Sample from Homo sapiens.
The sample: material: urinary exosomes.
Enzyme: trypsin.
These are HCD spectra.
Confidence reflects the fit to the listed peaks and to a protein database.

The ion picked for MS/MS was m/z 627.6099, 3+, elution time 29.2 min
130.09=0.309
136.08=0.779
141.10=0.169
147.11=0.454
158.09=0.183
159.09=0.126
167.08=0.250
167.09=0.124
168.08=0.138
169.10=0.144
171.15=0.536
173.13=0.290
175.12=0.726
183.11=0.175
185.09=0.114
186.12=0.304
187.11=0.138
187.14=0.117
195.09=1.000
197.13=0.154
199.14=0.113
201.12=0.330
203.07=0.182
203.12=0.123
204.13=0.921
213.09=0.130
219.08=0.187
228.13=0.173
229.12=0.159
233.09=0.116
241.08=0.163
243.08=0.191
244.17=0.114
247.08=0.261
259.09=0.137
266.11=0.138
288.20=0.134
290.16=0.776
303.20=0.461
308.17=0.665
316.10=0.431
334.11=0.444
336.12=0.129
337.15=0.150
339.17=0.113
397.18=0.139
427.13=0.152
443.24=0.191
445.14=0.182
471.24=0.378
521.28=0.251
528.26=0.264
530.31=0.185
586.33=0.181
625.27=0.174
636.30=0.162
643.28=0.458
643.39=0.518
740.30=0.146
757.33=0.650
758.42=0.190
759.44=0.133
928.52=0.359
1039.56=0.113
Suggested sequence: HGLYGDNVEEMDSMVGK 0.99
Chemical formula: C78H121N21O29S2 | Precursor mass error: -0.1 ppm | Intensity explained: 60% | Bond coverage: 11 of 16 | Protein: Arylsulfatase F (ARSF, P54793) | Position in protein: 308-324 | Neutral mass: 1879.808 Da | Residues whose order the peaks leave open: H1-G2, V8-M11, S13-M14
Ions assigned: {"147.11": "y1", "204.13": "y2", "303.20": "y3", "521.28": "y5", "636.30": "y6", "195.09": "b2", "308.17": "b3", "471.24": "b4", "528.26": "b5", "643.28": "b6", "757.33": "b7", "130.09": "y1-NH3", "186.12": "y2-H2O", "187.11": "y2-NH3", "290.16": "b3-H2O", "625.27": "b6-H2O", "740.30": "b7-NH3", "167.09": "a2", "443.24": "a4", "201.12": "internal VE-CO", "203.07": "internal DS", "219.08": "internal SM", "229.12": "internal VE", "241.08": "internal EE-H2O", "259.09": "internal EE", "316.10": "internal MDS-H2O", "334.11": "internal MDS", "336.12": "internal YGD", "136.08": "Imm-Y"}